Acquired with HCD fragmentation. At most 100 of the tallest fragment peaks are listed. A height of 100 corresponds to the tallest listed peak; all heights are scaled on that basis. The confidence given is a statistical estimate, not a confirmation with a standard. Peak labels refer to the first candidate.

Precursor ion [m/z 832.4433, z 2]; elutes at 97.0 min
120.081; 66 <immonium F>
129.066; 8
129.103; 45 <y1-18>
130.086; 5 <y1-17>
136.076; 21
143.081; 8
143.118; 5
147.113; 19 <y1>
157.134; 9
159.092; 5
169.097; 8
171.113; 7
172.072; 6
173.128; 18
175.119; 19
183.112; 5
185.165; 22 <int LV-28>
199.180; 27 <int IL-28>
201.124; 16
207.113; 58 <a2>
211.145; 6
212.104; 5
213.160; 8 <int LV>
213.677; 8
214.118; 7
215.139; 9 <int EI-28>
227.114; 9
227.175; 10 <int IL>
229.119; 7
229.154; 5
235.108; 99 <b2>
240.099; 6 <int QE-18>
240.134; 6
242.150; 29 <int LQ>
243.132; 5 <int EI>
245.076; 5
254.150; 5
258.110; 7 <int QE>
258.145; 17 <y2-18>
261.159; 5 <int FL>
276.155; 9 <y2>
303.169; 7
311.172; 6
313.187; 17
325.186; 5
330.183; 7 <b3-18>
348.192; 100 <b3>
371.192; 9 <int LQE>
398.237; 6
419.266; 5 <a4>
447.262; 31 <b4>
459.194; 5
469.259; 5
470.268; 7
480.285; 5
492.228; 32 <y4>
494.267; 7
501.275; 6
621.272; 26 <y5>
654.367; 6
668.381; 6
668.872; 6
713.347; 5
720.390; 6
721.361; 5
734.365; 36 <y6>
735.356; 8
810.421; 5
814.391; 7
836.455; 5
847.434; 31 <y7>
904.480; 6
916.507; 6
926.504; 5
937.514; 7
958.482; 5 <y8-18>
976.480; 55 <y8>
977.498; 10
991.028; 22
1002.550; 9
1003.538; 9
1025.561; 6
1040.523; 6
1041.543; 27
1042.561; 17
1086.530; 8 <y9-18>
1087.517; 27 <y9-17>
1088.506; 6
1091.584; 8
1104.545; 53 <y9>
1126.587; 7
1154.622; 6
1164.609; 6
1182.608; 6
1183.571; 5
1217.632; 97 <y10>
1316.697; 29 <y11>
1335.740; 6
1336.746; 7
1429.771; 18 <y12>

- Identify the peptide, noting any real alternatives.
  SFLVLQEILESEEK (99%)

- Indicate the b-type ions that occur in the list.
  b2, b3 and b4.